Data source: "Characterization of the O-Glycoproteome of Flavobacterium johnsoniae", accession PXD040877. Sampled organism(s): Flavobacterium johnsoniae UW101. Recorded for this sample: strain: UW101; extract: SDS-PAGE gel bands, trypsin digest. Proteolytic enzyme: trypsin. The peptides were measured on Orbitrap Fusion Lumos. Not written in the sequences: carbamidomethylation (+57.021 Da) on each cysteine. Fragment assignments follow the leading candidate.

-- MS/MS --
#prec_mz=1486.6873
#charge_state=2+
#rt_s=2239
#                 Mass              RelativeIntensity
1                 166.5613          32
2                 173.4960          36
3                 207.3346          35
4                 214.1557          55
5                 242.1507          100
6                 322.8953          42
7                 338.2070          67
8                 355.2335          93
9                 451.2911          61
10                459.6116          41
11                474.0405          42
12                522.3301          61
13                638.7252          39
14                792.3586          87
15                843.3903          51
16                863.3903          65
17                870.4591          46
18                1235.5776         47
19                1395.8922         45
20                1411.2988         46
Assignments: a2 (214.1557), b2 (242.1507), b3-NH3 (338.2070), b3 (355.2335), b4-NH3 (451.2911), b5-NH3 (522.3301), y7 (792.3586), y8 (863.3903)
Peptide candidates:
1. QILIAYVTGATNGYDHNYDAPTM[Oxidation]DANK	60%
2. something else	40%
Neutral mass: 2971.360 Da